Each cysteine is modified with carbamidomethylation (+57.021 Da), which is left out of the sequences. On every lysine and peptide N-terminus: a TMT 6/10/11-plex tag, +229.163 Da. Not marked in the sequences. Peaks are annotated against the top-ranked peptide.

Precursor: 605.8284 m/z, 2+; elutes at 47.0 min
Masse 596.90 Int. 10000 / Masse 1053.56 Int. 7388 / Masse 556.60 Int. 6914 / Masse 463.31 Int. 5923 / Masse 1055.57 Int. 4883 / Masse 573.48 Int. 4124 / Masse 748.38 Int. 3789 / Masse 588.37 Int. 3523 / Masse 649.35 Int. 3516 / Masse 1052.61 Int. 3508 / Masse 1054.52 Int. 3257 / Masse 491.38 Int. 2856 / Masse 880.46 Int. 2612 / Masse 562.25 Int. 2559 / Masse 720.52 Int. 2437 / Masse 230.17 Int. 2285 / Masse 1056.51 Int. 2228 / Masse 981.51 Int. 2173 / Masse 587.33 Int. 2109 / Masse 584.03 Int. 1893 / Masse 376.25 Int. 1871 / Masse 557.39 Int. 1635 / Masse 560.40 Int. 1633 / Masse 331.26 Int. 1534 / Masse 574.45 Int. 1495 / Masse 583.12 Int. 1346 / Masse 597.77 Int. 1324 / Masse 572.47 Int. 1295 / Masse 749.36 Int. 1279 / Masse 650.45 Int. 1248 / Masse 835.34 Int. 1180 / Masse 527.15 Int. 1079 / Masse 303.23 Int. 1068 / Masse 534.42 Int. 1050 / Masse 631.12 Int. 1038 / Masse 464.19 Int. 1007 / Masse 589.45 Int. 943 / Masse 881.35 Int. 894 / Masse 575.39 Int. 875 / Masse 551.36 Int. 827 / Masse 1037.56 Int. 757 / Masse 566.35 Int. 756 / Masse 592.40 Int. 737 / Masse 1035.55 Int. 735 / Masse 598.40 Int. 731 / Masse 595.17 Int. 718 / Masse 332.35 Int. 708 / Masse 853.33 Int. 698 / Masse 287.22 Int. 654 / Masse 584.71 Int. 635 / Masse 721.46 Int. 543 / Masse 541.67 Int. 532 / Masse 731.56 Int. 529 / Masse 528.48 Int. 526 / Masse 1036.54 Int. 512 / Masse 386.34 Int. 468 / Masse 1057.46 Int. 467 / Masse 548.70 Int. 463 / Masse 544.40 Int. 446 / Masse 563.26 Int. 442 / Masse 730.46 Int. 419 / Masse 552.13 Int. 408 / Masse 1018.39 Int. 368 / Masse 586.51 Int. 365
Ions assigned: 303.23 is a_1+; 331.26 is b_1+; 376.25 is y_1+; 463.31 is y_2+ or a_2+; 491.38 is b_2+; 534.42 is a_3+; 544.40 is b_3-H2O+; 562.25 is b_3+; 563.26 is b_3+ iso1; 592.40 is y_3+; 596.90 is precursor-H2O++; 649.35 is y_4+; 650.45 is y_4+ iso1; 720.52 is y_5+; 721.46 is y_5+ iso1; 730.46 is b_5-H2O+; 748.38 is b_5+; 749.36 is b_5+ iso1; 835.34 is b_6+; 880.46 is y_6+; 881.35 is y_6+ iso1
First choice: TCAGESK
Certainty: 0.99
Alternatives: none in contention
Monoisotopic mass: 1209.6429 Da
Precursor error: -0.6 ppm
Matched intensity: 40%
Cleavages seen: 6 of 6
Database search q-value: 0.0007
Taxon: Homo sapiens
Residues the ladder does not order: none

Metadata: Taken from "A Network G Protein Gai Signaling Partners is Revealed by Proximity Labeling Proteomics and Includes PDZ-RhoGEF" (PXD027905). Derived from Homo sapiens. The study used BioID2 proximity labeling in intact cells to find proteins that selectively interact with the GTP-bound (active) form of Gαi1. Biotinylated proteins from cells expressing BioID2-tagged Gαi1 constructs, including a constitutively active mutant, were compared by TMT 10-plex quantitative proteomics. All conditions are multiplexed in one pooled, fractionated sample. Enzyme used for proteolysis: trypsin. Instrument: Orbitrap Fusion, CID. Low-resolution MS/MS; allow 0.5 m/z on fragment masses.